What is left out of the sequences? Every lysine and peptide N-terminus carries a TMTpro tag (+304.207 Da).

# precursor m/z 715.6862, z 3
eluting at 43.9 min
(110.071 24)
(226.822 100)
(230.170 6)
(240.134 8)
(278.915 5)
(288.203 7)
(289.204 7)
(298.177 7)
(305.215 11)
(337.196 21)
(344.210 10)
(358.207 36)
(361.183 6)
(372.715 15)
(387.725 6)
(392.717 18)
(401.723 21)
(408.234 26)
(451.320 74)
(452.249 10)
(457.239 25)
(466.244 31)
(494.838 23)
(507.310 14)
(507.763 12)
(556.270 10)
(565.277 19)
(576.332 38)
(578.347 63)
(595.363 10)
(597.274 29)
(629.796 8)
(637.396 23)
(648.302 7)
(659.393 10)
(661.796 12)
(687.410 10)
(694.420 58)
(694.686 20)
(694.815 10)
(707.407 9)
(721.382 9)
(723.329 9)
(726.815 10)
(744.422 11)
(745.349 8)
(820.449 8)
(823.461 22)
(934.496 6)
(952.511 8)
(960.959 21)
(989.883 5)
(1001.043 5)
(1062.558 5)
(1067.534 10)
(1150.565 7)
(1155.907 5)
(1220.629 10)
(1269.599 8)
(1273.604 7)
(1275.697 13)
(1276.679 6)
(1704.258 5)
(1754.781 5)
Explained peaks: y1 +K = 451.32, y2 +W = 637.40, y3 +G = 694.42, y4 +E = 823.46, y5 +E = 952.51, y6 +D = 1067.53, b2 +TT = 507.31, b3 +A = 578.35, b4++ +H = 358.21, b5++ +S = 401.72, b6++ +E = 466.24, b8++ +M(+15.99)D = 597.27, b9++ +E = 661.80, y5-H2O = 934.50, y7-CH4SO = 1150.57, b5-H2O++ = 392.72, b6-H2O++ = 457.24, immonium H = 110.07, intact tag = 305.22
Candidates: {"TTAHSEM(+15.99)DEEGWK": "99%"}
Chemical formula: C79[13C]14H143N19[15N]4O32S; Precursor mass error: +1.2 ppm; Explained intensity: 46%; Bonds covered: 11 of 12; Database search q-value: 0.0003; Taxon: Bdellovibrio bacteriovorus; Order taken from the database: T1-T2

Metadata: Species sampled: Bdellovibrio bacteriovorus HD100. Cleaved with trypsin. Acquisition was done on Orbitrap Fusion Lumos.